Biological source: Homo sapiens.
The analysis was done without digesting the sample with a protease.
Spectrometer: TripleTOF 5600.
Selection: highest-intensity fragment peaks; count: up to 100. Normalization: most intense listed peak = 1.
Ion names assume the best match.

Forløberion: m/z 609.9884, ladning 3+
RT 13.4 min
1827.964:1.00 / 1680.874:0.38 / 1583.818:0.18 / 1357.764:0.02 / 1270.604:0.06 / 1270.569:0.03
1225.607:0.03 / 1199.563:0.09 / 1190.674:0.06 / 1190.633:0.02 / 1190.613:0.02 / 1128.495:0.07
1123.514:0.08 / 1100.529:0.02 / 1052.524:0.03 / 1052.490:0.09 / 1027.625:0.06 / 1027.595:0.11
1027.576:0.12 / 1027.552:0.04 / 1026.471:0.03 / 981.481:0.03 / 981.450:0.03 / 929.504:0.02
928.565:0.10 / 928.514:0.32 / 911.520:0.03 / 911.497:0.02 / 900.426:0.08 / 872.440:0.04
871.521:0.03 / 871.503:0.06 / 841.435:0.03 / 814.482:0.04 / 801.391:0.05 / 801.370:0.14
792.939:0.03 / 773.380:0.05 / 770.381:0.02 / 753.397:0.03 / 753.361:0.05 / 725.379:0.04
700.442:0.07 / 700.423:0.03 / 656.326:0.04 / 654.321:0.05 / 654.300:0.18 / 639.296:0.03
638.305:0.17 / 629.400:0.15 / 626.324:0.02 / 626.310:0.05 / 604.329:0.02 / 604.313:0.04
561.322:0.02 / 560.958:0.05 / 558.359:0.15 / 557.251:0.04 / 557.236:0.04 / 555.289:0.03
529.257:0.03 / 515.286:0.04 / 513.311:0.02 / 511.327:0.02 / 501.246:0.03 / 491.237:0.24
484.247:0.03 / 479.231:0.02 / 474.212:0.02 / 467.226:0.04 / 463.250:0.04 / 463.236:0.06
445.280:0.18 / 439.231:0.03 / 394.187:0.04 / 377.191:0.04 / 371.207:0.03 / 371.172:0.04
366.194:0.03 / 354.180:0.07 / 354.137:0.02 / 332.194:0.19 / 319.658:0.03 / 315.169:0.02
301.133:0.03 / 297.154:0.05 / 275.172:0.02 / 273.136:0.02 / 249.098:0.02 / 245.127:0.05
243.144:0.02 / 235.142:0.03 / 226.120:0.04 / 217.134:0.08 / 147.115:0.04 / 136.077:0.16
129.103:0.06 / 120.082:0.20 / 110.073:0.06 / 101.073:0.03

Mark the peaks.
147.115 (y1), 275.172 (y2), 332.194 (y3), 445.280 (y4), 558.359 (y5), 629.400 (y6), 700.442 (y7), 814.482 (y8), 871.503 (y9), 928.514 (y10), 1027.595 (y11), 1190.633 (y12), 1583.818 (y16), 1680.874 (y17), 245.127 (b2), 501.246 (b5), 638.305 (b6), 319.658 (b6++), 801.370 (b7), 900.426 (b8), 479.231 (b9++), 1199.563 (b12), 1270.604 (b13), 841.435 (b17++), 129.103 (y1-H2O), 315.169 (y3-NH3), 911.497 (y10-NH3), 217.134 (a2), 773.380 (a7), 872.440 (a8), 604.313 (precursor-NH3+++), 1827.964 (precursor), 226.120 (internal PGA), 273.136 (internal HY-CO), 301.133 (internal HY), 354.180 (internal PGAQ), 394.187 (internal GAQH), 491.237 (internal PGAQH), 654.300 (internal PGAQHY), 110.073 (Imm-H), 120.082 (Imm-F), 136.077 (Imm-Y)

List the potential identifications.
FPGAQHYVGGNAALIGQK
Confidence: 0.99